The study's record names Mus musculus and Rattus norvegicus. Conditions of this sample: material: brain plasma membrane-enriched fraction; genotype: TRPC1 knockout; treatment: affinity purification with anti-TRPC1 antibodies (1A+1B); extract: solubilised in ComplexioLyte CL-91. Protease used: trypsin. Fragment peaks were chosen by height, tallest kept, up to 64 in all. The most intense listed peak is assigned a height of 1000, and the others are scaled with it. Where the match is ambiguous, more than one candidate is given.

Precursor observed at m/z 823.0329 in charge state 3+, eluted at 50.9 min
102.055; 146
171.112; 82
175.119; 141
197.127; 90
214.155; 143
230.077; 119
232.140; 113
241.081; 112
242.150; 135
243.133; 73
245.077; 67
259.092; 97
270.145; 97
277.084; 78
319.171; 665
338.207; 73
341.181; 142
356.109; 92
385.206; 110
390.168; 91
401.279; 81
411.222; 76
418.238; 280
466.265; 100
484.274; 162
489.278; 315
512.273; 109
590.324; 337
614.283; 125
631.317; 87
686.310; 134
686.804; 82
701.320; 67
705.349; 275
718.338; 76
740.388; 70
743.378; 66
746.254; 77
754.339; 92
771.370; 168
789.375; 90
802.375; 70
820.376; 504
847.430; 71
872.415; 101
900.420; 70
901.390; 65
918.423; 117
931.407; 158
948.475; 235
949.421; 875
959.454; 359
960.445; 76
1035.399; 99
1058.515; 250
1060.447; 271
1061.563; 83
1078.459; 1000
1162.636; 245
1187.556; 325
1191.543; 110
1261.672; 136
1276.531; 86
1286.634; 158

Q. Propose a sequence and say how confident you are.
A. QILEM[Oxidation]SAEEDNLEEDDTAVSGR [0.99]

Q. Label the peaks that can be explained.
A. Imm-E (102.055), internal AV (171.112), y1 (175.119), a2 (214.155), internal DN (230.077), y2 (232.140), internal EE-H2O (241.081), b2 (242.150), internal LE (243.133), internal ED (245.077), internal EE (259.092), internal EM[Oxidation] (277.084), y3 (319.171), b3-NH3 (338.207), internal LEM[Oxidation] (390.168), y4 (418.238), b4-H2O (466.265), b4 (484.274), y5 (489.278), y6 (590.324), b5-NH3 (614.283), b5 (631.317), b6-NH3 (701.320), y7 (705.349), b6 (718.338), b7-H2O (771.370), b7 (789.375), y8-H2O (802.375), y8 (820.376), b8-H2O (900.420), b8-NH3 (901.390), b8 (918.423), y9-H2O (931.407), y9 (949.421), y10-H2O (1060.447), y10 (1078.459), y11 (1191.543), b11 (1276.531)

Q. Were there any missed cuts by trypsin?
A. No missed cleavages.

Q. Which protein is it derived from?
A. Protein bassoon (Bsn, O88737, Mus musculus), residues 860 to 881 (other genes whose proteins hold it: 1).